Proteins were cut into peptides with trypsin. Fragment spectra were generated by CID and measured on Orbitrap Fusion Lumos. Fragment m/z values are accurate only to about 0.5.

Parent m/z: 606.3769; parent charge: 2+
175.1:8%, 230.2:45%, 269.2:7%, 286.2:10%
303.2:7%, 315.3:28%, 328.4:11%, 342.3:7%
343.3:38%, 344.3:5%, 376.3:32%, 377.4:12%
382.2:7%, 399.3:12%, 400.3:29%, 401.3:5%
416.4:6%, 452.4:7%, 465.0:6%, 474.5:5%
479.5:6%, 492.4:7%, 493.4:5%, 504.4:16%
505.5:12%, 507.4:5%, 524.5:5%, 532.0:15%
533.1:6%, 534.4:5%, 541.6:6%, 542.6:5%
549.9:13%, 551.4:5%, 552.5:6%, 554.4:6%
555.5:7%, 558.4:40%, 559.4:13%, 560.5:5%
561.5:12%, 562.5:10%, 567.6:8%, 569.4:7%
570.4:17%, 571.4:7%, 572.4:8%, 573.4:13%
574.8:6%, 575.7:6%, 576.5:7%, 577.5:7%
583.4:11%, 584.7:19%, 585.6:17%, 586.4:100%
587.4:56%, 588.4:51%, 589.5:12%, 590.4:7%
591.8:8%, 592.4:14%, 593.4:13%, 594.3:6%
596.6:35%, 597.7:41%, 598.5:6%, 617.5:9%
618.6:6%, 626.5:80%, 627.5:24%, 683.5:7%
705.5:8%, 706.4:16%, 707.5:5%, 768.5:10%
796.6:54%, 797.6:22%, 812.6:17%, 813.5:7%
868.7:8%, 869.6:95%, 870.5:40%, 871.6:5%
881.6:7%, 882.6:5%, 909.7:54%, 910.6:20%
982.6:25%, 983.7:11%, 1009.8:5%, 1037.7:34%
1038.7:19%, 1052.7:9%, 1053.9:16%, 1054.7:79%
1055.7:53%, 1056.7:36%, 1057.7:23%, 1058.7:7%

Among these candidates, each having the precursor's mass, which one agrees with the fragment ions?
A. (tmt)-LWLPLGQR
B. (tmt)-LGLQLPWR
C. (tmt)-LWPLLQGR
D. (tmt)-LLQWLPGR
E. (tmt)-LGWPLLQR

(tmt)-LGWPLLQR, candidate E. How many b and y ions match? 9 for A, 8 for B, 8 for C, 5 for D and 13 for E.

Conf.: very strong, 99%
What each peak is:
y1+	175.1
y2-NH3+	286.2
y2+	303.2
a1+	315.3
b1+	343.3
b2-H2O+	382.2
y3-NH3+	399.3
b2+	400.3
b2+ isotope	401.3
y3+	416.4
a3+	558.4
b3+	586.4
parent-H2O++	597.7
y5+	626.5
y5+ isotope	627.5
b4+	683.5
b5+	796.6
b5+ isotope	797.6
y6+	812.6
y6+ isotope	813.5
y7+	869.6
y7+ isotope	870.5
a6+	881.6
b6+	909.7
b6+ isotope	910.6
b7+	1037.7
b7+ isotope	1038.7